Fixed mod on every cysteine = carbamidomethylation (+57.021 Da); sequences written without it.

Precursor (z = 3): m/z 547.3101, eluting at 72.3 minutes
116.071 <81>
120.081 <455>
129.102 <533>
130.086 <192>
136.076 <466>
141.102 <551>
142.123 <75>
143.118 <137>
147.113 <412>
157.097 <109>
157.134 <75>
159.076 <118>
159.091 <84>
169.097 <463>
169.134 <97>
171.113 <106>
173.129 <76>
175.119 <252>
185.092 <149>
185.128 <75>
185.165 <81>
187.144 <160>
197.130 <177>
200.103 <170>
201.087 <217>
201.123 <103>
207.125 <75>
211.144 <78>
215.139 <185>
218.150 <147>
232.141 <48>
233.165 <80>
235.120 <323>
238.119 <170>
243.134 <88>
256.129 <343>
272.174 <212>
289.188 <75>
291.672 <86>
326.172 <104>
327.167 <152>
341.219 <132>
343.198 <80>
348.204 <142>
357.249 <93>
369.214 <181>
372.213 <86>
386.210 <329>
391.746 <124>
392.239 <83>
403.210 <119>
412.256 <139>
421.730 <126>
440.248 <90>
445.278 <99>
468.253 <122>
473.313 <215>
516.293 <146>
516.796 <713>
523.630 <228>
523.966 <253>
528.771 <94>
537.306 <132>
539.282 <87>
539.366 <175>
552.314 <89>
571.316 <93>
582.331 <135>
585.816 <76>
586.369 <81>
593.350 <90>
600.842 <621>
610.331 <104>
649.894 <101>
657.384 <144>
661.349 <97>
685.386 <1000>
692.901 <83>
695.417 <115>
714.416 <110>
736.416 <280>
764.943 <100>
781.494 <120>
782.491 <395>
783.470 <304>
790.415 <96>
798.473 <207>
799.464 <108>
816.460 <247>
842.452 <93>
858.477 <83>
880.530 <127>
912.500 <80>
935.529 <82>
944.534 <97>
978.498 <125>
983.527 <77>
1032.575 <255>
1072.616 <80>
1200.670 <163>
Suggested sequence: APSALPAPHIPDLAAAK
Conf.: almost certain
Modifications: none; Calculated mass: 1638.9093 Da; Explained intensity: 57%; Backbone bonds with an ion: 14 of 16; Neutral mass: 1638.908 Da; Termini: one end was not made by the enzyme; Order taken from the database: P11-D12, L13-A14
Fragment annotation: 129.102 -> y_1-H2O+; 130.086 -> y_1-NH3+; 141.102 -> a_2+; 147.113 -> y_1+; 157.097 -> internal-PS-CO; 157.134 -> internal-AL-CO; 159.076 -> internal-SA; 169.097 -> b_2+; 185.092 -> internal-PS; 185.128 -> internal-AL; 201.123 -> y_2-NH3+; 207.125 -> internal-PH-CO; 211.144 -> internal-LP; 218.150 -> y_2+; 235.120 -> internal-PH; 238.119 -> b_3-H2O+; 256.129 -> b_3+; 289.188 -> y_3+; 326.172 -> internal-IPD; 327.167 -> b_4+; 343.198 -> y_7++; 348.204 -> internal-PHI; 369.214 -> internal-PSAL; 403.210 -> internal-PAPH; 412.256 -> a_5+; 421.730 -> b_9++; 440.248 -> b_5+; 473.313 -> y_5+; 516.293 -> internal-PAPHI; 516.796 -> y_10++; 523.630 -> y_16+++; 523.966 -> y_16+++ isotope; 537.306 -> b_6+; 539.282 -> internal-PDLAAA; 552.314 -> y_11++; 571.316 -> y_6-NH3+; 600.842 -> y_12++; 657.384 -> y_13++; 685.386 -> y_7+; 692.901 -> y_14++; 736.416 -> y_15++; 798.473 -> y_8+; 842.452 -> b_9+; 935.529 -> y_9+; 1032.575 -> y_10+; 1200.670 -> y_12+

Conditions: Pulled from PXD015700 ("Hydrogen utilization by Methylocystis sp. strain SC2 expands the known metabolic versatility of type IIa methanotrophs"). The specimen is from Methylocystis hydrogenophila. Protein digestion was performed with trypsin. The spectra were recorded on Q Exactive.